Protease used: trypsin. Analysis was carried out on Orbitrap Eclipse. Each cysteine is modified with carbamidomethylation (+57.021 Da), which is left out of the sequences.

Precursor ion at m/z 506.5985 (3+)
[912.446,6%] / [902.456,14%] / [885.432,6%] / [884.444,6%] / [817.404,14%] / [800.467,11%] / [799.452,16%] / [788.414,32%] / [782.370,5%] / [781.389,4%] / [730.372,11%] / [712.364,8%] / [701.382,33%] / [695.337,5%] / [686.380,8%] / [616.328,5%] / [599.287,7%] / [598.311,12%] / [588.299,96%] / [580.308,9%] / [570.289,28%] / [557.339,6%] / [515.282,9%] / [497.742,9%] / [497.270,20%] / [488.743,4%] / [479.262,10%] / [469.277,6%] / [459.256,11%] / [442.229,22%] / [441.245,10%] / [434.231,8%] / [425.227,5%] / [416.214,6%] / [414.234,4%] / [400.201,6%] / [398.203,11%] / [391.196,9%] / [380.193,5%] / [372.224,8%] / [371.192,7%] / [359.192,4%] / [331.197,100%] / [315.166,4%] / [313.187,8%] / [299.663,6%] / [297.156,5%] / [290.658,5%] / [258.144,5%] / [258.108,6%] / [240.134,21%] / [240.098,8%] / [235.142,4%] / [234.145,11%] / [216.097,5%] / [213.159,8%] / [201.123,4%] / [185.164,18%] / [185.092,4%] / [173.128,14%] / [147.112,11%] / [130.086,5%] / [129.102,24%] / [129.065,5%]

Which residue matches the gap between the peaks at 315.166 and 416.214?
Peak-to-peak difference 101.048; matches threonine (T), residue mass 101.048.

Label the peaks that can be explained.
129.10: y1-H2O+ | 130.09: y1-NH3+ | 147.11: y1+ | 173.13: int TV-CO | 185.09: int PS | 201.12: int TV | 216.10: int TN | 234.15: y2+ | 240.10: int EQ-H2O | 240.13: b2-H2O+ | 258.11: int EQ | 258.14: b2+ | 297.16: b3-H2O+ | 299.66: b6-H2O++ | 313.19: y3-H2O+ | 315.17: b3+ | 331.20: y3+ | 359.19: int GTVT | 371.19: int IEQ | 398.20: b4-H2O+ | 400.20: b8-H2O++ | 416.21: b4+ | 441.25: y4-H2O+ | 442.23: y4-NH3+ | 459.26: y4+ | 497.27: b5-H2O+ | 515.28: b5+ | 570.29: y5-H2O+ | 588.30: y5+ | 616.33: b6+ | 701.38: y6+ | 712.36: b7-H2O+ | 730.37: b7+ | 788.41: y7+ | 817.40: b8+ | 884.44: y8-H2O+ | 885.43: y8-NH3+ | 902.46: y8+

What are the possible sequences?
{"EKGTVTNSIEQPSK": "very strong, 99%"}

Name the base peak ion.
The peak at m/z 331.197 belongs to y3+, i.e. the last 3 residues (PSK), charge 1+.

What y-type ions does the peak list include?
y1, y2, y3, y4, y5, y6, y7 and y8.